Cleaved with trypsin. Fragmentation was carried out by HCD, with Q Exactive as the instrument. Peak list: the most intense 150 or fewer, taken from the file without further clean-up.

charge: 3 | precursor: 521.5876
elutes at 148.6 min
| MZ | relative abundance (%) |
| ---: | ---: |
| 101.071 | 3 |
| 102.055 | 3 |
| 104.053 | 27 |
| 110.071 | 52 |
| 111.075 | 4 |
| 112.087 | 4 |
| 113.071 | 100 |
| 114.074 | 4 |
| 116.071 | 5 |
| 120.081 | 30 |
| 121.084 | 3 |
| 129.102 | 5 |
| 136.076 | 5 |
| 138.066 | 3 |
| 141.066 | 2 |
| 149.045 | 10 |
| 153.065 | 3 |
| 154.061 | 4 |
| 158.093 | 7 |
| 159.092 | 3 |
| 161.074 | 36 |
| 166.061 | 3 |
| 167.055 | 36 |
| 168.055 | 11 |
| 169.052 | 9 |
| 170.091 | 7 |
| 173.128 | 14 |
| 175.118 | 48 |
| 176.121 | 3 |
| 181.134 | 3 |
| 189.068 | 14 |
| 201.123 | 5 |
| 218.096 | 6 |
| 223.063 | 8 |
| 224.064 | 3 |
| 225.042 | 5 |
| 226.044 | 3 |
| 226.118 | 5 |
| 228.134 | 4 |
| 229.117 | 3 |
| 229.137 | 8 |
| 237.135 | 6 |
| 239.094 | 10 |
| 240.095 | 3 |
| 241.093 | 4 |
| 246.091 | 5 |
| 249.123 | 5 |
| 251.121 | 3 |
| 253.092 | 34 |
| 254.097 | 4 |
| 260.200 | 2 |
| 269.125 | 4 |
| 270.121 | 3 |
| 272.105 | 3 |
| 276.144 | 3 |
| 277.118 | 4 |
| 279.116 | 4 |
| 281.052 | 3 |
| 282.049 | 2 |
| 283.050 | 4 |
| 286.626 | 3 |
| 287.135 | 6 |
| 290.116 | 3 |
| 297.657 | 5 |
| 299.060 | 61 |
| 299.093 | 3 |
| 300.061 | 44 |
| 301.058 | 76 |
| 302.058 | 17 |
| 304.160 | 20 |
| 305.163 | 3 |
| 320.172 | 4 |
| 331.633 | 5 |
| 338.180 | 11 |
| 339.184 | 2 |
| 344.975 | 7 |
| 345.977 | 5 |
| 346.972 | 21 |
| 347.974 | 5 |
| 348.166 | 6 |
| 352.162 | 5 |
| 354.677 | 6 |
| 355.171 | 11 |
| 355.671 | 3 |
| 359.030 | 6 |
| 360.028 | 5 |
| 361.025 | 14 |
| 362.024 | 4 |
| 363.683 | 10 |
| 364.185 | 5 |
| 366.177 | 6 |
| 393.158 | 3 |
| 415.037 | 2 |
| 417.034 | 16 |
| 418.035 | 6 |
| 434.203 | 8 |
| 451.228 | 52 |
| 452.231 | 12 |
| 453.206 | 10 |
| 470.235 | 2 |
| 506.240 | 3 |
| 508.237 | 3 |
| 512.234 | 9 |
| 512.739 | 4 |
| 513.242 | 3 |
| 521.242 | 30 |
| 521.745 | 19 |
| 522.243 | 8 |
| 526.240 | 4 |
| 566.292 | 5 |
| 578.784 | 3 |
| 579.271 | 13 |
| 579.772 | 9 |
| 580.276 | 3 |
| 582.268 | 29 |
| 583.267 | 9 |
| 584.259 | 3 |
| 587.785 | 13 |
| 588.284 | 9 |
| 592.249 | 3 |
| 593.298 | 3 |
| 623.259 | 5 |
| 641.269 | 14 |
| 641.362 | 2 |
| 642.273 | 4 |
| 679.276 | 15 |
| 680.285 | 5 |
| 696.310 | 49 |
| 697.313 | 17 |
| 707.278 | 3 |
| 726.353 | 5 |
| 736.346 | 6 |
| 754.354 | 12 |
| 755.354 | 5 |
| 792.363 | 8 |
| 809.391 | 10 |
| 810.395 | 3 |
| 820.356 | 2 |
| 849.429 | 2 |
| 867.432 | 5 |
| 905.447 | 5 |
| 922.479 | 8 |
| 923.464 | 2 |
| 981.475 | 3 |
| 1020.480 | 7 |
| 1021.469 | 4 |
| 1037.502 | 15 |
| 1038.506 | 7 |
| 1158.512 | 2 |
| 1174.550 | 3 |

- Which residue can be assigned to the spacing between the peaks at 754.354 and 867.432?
  They sit 113.078 apart, and that matches leucine or isoleucine (L/I) (residue mass 113.084).

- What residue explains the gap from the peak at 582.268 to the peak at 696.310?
  The gap amounts to 114.042; the matching residue is asparagine (N) at residue mass 114.043.

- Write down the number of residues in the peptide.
  13 residues.

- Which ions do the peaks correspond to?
  y3 (451.228), imm H (110.071), y5 (696.310), y1 (175.118), a2 (161.074), internal HD (253.092), imm F (120.081), y4 (582.268), imm M (104.053), y2 (304.160), y5 M+1 (697.313), y8 (1037.502), y5-NH3 (679.276), internal TV-CO (173.128), b2 (189.068), b6 (641.269), y9-NH3(2+) (579.271), y9(2+) (587.785), b7 (754.354), y3 M+1 (452.231), internal TVH (338.180), y6 (809.391), internal TVHD (453.206), y9-NH3(2+) M+1 (579.772), y4 M+1 (583.267), y9(2+) M+1 (588.284), y7 (922.479), y3-NH3 (434.203), y6-NH3 (792.363), y8-NH3 (1020.480), y1-NH3 (158.093), y8 M+1 (1038.506), y2-NH3 (287.135), internal HDL (366.177), b7-H2O (736.346), internal NM-CO (218.096), internal VH (237.135), internal FE-CO (249.123), b8 (867.432), y3(2+) (226.118), internal VHD (352.162), internal TV (201.123), internal NM (246.091), b7 M+1 (755.354), y7-NH3 (905.447), a7 (726.353), y5-NH3 M+1 (680.285), b6-H2O (623.259), b6 M+1 (642.273), internal TVH-H2O (320.172), internal HD M+1 (254.097), b5 (526.240), internal FE (277.118), internal LN (228.134), internal MF (279.116), imm H M+1 (111.075), imm R-NH3 (112.087), imm F M+1 (121.084), b3 (290.116), internal NMF (393.158), internal LNMF (506.240), internal MF-CO (251.121), b9 (981.475), y6 M+1 (810.395), b3-H2O (272.105), y9-H2O(2+) (578.784), y1 M+1 (176.121), imm E (102.055), internal DL (229.117), b5-H2O (508.237), y9-NH3(2+) M+2 (580.276), y2 M+1 (305.163), internal TVH M+1 (339.184), b8-H2O (849.429)

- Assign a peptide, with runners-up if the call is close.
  {"GMTVHDLLNMFER": "99%"}